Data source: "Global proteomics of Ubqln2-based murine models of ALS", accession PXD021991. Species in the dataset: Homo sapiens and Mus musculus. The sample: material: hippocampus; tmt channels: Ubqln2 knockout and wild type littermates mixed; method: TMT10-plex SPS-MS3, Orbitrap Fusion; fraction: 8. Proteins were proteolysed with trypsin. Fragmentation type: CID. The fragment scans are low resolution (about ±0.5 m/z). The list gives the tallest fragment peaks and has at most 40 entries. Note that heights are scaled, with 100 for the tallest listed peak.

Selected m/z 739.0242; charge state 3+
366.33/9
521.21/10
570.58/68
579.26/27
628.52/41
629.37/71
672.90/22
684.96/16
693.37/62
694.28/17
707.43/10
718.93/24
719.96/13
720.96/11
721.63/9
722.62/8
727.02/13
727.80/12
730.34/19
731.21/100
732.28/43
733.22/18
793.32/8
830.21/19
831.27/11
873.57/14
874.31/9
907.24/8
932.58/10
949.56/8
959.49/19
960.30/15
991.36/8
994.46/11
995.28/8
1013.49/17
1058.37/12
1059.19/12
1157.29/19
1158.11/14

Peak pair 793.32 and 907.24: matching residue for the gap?
The observed gap, 113.92, agrees with the residue mass of asparagine (N), 114.04.

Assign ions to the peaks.
521.21 y4; 731.21 y6; 366.33 y6^2; 830.21 y7; 959.49 y8; 1058.37 y9; 793.32 b5; 907.24 b6; 994.46 b7; 1157.29 b8; 579.26 b8^2; 628.52 b9^2; 693.37 b10^2; 732.28 y6 M+1; 831.27 y7 M+1; 960.30 y8 M+1; 995.28 b7 M+1; 1158.11 b8 M+1

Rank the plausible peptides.
(+229.16)-EDTAFNSYVEVPIGC(+57.02)ER 0.99

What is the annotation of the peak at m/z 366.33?
The ion y6^2 gives the peak at m/z 366.33; it corresponds to the last 6 residues (PIGCER), charge 2+.

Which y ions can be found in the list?
y4, y6, y7, y8 and y9.